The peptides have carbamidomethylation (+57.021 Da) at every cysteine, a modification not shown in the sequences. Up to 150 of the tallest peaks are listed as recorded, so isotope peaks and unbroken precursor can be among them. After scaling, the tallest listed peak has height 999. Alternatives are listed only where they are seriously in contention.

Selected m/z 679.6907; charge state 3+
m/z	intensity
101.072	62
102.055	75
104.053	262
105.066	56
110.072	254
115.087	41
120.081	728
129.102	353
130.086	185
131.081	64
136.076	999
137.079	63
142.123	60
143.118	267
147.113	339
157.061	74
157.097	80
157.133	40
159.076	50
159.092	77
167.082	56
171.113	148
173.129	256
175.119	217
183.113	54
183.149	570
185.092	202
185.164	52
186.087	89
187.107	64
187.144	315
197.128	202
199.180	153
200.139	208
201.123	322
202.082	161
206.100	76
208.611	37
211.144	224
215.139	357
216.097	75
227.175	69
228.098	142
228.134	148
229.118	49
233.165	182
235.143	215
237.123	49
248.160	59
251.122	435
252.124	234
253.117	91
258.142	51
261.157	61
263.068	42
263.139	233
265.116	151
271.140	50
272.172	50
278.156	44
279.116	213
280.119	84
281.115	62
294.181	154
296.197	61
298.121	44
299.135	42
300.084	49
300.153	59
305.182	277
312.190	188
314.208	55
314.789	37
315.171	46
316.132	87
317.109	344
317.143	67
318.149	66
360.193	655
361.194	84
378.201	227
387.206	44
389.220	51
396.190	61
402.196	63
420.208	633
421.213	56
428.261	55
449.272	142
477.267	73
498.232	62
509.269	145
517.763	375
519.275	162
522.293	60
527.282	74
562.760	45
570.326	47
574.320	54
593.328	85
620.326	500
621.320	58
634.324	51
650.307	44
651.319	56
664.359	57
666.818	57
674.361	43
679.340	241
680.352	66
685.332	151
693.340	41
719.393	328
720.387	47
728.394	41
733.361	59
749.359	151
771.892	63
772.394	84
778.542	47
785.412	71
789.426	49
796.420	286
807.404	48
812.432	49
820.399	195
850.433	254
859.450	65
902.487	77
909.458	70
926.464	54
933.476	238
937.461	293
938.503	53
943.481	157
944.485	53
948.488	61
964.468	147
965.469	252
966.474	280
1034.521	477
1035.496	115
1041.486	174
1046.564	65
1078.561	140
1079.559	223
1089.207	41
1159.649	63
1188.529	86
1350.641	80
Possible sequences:
- ITYVPITGGTPSMVTVDGTK: 0.99
Elemental formula: C90H149N21O30S
Monoisotopic mass: 2036.0500 Da
Backbone bonds with an ion: 16 of 19
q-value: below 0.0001
From protein: Tenascin (TNC, P24821)
Position in protein: 1742-1761
Organism: Homo sapiens
Observed mass: 2036.050 Da
Annotation: 104.053 (immonium M); 129.102 (y1-H2O+); 130.086 (y1-NH3+); 136.076 (immonium Y); 137.079 (immonium Y iso1); 147.113 (y1+); 187.144 (a2+); 197.128 (b2-H2O+); 215.139 (b2+); 216.097 (int. TGG); 248.160 (y2+); 294.181 (int. PIT-H2O); 298.121 (int. PSM-H2O); 305.182 (y3+); 312.190 (int. PIT); 316.132 (int. PSM); 317.143 (int. TGGT); 318.149 (int. SMV); 360.193 (b3-H2O+); 361.194 (b3-H2O+ iso1); 378.201 (b3+); 402.196 (y4-H2O+); 420.208 (y4+); 421.213 (y4+ iso1); 449.272 (a4+); 477.267 (b4+); 517.763 (y10++); 519.275 (y5+); 527.282 (int. PITGGT); 574.320 (b5+); 620.326 (y6+); 666.818 (y14-H2O++); 719.393 (y7+); 771.892 (y16-H2O++); 772.394 (y16-NH3++); 850.433 (y8+); 902.487 (b9+); 937.461 (y9+); 1034.521 (y10+); 1350.641 (y14+)

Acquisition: The sample comes from Homo sapiens. The sample: material: tumor tissue; clinical group: adamantinomatous craniopharyngioma. Digestion protease: trypsin. The peptide ions were fragmented by HCD; the mass spectrometer was Q Exactive Plus.